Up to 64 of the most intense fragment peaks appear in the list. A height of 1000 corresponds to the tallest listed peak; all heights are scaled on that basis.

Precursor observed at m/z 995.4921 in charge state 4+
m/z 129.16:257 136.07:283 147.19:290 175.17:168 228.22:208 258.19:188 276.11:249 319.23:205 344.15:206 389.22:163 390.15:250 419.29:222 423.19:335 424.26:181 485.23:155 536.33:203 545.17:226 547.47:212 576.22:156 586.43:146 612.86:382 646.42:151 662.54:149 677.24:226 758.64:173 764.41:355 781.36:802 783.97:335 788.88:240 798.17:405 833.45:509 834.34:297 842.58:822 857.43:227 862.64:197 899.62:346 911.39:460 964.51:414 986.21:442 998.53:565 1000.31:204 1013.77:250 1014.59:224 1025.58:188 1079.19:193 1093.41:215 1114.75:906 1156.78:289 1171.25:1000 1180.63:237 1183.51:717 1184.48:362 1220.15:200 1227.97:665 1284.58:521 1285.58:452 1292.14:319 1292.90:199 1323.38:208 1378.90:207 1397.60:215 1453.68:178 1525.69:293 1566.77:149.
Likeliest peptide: IRSTSTPNVHMVSTTAPMDSNLIQLTGQSFSTDAAGSR, 99%
Mods: none; Chemical formula: C165H272N50O60S2; Error: +4.6 ppm; Matched intensity: 55%; Bonds covered: 22 of 37; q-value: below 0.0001; Protein match: Serine/threonine-protein kinase A-Raf (ARAF, P10398); Protein positions: 210-247; Organism: Homo sapiens; Observed mass: 3977.939 Da; Order not shown by the fragments: I1-R2, S3-S5, P7-N8, V9-H10, S13-A16, P17-N21, G27-Q28, D33-A34, G36-S37
What each peak is: 175.17 -> y(1)+ +R, 319.23 -> y(3)+ +GS, 390.15 -> y(4)+ +A, 576.22 -> y(6)+ +DA, 677.24 -> y(7)+ +T, 764.41 -> y(8)+ +S, 911.39 -> y(9)+ +F, 998.53 -> y(10)+ +S, 1183.51 -> y(12)+ +GQ, 1284.58 -> y(13)+ +T, 1397.60 -> y(14)+ +L, 1525.69 -> y(15)+ +Q, 136.07 -> b(2)++ +IR, 545.17 -> b(5)+ +STS, 646.42 -> b(6)+ +T, 857.43 -> b(8)+ +PN, 1093.41 -> b(10)+ +VH, 547.47 -> b(10)++, 612.86 -> b(11)++ +M, 662.54 -> b(12)++ +V, 842.58 -> b(16)++, 1114.75 -> b(21)++, 1171.25 -> b(22)++ +L, 781.36 -> b(22)+++, 1227.97 -> b(23)++ +I, 1025.58 -> y(20)-H2O++, 1184.48 -> y(12)+ isotope, 1285.58 -> y(13)+ isotope

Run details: Material from Homo sapiens was analysed. Experimental condition: strain: HEK; material: cell lysate; extract: GFP-Trap immunoprecipitation, on-bead trypsin/LysC digest; time: 2 days after transfection. Digest: trypsin. The peptide ions were fragmented by HCD; the mass spectrometer was Orbitrap Fusion. Fragments were measured at unit resolution, so match them within 0.5 m/z.